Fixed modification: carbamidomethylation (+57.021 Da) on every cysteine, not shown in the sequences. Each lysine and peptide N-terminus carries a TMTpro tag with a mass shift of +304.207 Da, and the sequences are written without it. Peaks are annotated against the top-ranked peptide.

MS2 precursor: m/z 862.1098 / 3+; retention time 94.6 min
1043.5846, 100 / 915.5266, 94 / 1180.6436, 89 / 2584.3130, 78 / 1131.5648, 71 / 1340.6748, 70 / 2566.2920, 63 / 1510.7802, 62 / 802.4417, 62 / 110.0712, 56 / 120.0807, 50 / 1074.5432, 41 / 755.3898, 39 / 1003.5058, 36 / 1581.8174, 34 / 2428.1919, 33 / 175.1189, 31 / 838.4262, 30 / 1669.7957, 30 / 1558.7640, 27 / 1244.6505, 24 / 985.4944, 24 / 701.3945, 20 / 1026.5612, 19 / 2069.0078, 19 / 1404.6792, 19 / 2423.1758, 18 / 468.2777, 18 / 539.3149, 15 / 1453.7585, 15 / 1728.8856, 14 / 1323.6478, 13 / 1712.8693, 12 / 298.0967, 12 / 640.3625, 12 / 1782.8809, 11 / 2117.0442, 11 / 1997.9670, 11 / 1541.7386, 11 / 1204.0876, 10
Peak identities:
* 1043.5846 = y9
* 915.5266 = y8
* 1180.6436 = y10
* 2584.3130 = precursor
* 1131.5648 = b8
* 1340.6748 = y11
* 1510.7802 = y13
* 802.4417 = y7
* 110.0712 = Imm-H
* 120.0807 = Imm-F
* 1074.5432 = b7
* 755.3898 = b4
* 1003.5058 = b6
* 1581.8174 = y14
* 175.1189 = y1
* 838.4262 = b5-H2O
* 1669.7957 = b12
* 1244.6505 = b9
* 985.4944 = b6-H2O
* 701.3945 = y6
* 1026.5612 = y9-NH3
* 2069.0078 = b16
* 1404.6792 = b10
* 468.2777 = b1
* 539.3149 = b2
* 1453.7585 = y12
* 1728.8856 = y15
* 1323.6478 = y11-NH3
* 298.0967 = internal CH
* 640.3625 = b3
* 1782.8809 = b13
* 2117.0442 = y19
* 1997.9670 = b15
* 1541.7386 = b11
First choice: YATDTFAGLCHQLTNALVER (prob. 99%)
Mods: only the fixed ones | Molecular formula: C107[13C]7H179N29[15N]2O35S | Precursor mass error: -0.0 ppm | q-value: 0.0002 | Source protein: COP9 signalosome complex subunit 3 (Cops3, Q68FW9) | Residues: 95-114 | Measured neutral mass: 2583.308 Da | Order taken from the database: L17-E19

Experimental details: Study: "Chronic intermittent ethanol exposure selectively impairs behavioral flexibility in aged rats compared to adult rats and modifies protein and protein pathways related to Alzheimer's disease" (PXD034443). The sample is from Rattus norvegicus. Conditions of this sample: material: hippocampus; time: young adult (8 weeks old at start); tmt mix: ethanol gavage and water gavage rats; fraction: 9. Enzyme used for proteolysis: trypsin. Instrument used: Q Exactive HF.